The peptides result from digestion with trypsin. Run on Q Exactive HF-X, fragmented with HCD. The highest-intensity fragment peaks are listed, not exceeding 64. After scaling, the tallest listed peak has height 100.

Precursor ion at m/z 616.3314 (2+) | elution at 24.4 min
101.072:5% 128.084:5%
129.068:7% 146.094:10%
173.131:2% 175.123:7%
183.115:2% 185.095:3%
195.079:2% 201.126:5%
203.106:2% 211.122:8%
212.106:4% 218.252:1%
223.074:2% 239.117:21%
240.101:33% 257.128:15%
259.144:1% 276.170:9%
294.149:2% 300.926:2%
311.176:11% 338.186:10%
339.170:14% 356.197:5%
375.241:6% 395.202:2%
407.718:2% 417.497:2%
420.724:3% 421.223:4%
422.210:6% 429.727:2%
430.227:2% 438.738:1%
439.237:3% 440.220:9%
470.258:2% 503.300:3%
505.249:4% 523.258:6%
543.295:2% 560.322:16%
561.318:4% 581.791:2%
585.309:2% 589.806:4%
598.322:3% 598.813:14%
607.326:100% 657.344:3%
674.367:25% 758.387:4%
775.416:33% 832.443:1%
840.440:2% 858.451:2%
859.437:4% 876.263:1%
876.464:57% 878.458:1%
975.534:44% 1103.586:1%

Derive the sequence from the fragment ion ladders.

The precursor m/z of 616.3314 at charge 2+ translates to a neutral mass of 1230.648 Da.

The y ions, taken from the C-terminus, build up from water plus a proton (19.018):
y1 175.123: +156.105 = R
y2 276.170: +101.047 = T
y3 375.241: +99.071 = V
y4 503.300: +128.059 = Q
y5 560.322: +57.022 = G
y6 674.367: +114.045 = N
y7 775.416: +101.049 = T
y8 876.464: +101.048 = T
y9 975.534: +99.070 = V
y10 1103.586: +128.052 = Q
Difference between MH+ and the last y ion: 128.07 = Q

b ladder (N-terminus first), start = proton (1.007):
b2 257.128: +256.121 = maybe Q + Q
b3 356.197: +99.069 = V

Assigned peptide QQVTTNGQVTR, theoretical mass 1230.632 Da.

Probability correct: 0.99
Peak labels: 101.072 -> a1+, 173.131 -> int(VT-CO), 175.123 -> y1+, 183.115 -> int(VT-H2O), 185.095 -> int(TT-H2O), 201.126 -> int(VT), 203.106 -> int(TT), 239.117 -> b2-H2O+, 240.101 -> b2-NH3+, 257.128 -> b2+, 259.144 -> y2-NH3+, 276.170 -> y2+, 338.186 -> b3-H2O+, 339.170 -> b3-NH3+, 356.197 -> b3+, 375.241 -> y3+, 429.727 -> y8-H2O++, 430.227 -> y8-NH3++, 438.738 -> y8++, 439.237 -> b4-H2O+, 440.220 -> b4-NH3+, 503.300 -> y4+, 543.295 -> y5-NH3+, 560.322 -> y5+, 607.326 -> precursor-H2O++, 657.344 -> y6-NH3+, 674.367 -> y6+, 758.387 -> y7-NH3+, 775.416 -> y7+, 858.451 -> y8-H2O+, 859.437 -> y8-NH3+, 876.464 -> y8+, 975.534 -> y9+, 1103.586 -> y10+